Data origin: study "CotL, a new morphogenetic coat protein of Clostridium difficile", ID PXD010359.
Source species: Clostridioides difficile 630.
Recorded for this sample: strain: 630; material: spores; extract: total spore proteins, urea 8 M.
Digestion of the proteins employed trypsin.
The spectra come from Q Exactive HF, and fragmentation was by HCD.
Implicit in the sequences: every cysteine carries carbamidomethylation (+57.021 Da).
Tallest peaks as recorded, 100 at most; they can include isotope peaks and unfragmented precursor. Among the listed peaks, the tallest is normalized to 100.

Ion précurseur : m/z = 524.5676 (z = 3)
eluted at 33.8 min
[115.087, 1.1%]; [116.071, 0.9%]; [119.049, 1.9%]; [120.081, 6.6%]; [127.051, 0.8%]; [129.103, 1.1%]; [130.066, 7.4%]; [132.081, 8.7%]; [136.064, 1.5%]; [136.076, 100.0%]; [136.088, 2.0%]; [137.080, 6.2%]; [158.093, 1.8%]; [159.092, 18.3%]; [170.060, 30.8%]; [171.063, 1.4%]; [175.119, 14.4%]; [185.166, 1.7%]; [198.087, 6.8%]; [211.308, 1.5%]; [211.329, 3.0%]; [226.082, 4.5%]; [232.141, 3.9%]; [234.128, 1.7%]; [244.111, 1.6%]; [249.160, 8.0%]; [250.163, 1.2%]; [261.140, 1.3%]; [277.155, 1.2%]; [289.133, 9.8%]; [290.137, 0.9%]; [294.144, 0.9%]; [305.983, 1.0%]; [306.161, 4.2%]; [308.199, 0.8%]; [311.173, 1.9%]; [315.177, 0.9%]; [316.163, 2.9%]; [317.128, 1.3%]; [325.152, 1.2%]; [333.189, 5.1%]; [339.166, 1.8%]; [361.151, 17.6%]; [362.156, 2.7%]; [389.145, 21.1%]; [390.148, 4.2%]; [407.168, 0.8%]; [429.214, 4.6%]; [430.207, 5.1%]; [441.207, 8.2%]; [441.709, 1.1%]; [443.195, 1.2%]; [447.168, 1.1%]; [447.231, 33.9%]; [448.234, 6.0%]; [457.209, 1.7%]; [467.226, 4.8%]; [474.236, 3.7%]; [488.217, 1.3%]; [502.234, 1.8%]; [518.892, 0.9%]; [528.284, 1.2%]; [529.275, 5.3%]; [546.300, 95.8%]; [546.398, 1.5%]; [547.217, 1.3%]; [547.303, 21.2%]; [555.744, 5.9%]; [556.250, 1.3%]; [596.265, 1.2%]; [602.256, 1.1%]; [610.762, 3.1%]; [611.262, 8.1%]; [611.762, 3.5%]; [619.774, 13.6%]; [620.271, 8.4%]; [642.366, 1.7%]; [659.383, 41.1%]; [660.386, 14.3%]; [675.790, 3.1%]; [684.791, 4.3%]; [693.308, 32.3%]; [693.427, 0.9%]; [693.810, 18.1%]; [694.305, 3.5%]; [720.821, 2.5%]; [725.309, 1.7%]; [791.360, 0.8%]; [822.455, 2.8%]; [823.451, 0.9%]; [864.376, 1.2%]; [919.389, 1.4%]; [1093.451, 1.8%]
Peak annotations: 175.12 y_1 +R, 467.23 y_3 +YE, 596.27 y_4 +E, 725.31 y_5 +E, 441.21 y_6^2 +R, 555.74 y_8^2 +ND, 619.77 y_9^2 +Q, 693.31 y_10^2 +F, 158.09 y_1-NH3, 864.38 y_6-NH3, 1093.45 y_8-NH3, 610.76 y_9-H2O^2, 611.26 y_9-NH3^2, 684.79 y_10-NH3^2, 306.16 a_2, 518.89 precursor-NH3^3, 120.08 immonium F, 136.08 immonium Y, 159.09 immonium W, 137.08 immonium Y M+1, 441.71 y_6^2 M+1, 556.25 y_8^2 M+1, 611.76 y_9-NH3^2 M+1, 620.27 y_9^2 M+1, 693.81 y_10^2 M+1, 694.31 y_10^2 M+2
Hits: {"WFQNDREEYER": "99%"}
Calculated mass: 1570.6801 Da | Mass error: +0.6 ppm | Explained intensity: 39% | Backbone bonds with an ion: 8 of 10 | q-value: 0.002 | Protein match: Uncharacterized protein (CD630_15810, Q186D6) | Measured neutral mass: 1570.681 Da | Residues the ladder does not order: N4-D5, Y9-E10